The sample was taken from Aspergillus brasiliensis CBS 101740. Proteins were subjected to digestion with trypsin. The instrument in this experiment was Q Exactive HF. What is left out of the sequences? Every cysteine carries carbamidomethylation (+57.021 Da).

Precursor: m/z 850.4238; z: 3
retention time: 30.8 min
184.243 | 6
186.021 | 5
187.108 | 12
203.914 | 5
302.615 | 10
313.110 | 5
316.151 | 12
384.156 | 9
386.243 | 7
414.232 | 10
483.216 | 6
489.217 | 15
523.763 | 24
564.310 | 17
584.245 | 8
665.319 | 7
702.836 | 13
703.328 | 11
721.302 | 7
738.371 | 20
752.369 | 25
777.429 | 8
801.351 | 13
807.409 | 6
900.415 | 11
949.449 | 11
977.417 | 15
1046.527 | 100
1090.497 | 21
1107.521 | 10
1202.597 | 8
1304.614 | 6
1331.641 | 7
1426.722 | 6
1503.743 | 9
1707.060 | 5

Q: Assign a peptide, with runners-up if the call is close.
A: SVEMHHQQLKEGVPGDNVGFNVK, very strong

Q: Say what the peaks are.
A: b2 at 187.108, b3 at 316.151, int KEGV at 414.232, int PGDNV at 483.216, b8 2+ at 489.217, y10 2+ at 523.763, y5 at 564.310, b5 at 584.245, b11-H2O 2+ at 665.319, b12 2+ at 702.836, b6 at 721.302, b13 2+ at 752.369, y7 at 777.429, b8 at 977.417, y10 at 1046.527, b9 at 1090.497, y12 at 1202.597, y13 at 1331.641, b13 at 1503.743

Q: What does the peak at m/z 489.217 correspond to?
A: That peak, m/z 489.217, is b8 2+: the first 8 residues (SVEMHHQQ), charge 2+.